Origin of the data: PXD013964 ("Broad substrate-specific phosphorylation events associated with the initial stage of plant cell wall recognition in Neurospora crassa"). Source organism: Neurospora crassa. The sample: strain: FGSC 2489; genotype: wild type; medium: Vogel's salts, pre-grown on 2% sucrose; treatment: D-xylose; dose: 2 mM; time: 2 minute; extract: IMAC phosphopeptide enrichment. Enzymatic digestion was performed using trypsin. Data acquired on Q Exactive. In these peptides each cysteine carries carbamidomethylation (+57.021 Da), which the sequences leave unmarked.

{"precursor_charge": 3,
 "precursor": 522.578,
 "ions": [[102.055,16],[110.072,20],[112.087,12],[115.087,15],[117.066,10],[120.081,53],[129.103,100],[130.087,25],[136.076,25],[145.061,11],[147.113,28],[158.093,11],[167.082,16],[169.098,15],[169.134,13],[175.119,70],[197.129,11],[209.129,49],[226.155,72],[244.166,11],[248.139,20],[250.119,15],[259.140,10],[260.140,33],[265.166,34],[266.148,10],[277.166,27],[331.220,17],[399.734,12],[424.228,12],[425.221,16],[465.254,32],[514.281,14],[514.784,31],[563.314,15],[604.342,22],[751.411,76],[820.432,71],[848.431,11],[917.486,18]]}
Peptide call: SGES[Phospho]PVMAAPLDRR (prob. 95%)
Formula: C61H105N20O24PS
Bonds covered: 7 of 13
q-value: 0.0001
Protein's organism: Neurospora crassa
Observed mass: 1564.712 Da
Assigned peaks: immonium E (102.055); immonium R-NH3 (112.087); a2 (117.066); b2 (145.061); y1-NH3 (158.093); y1 (175.119); y2 (331.220); y7^2+ (399.734); y8^2+ (465.254); y9^2+ (514.784); y10^2+ (563.314)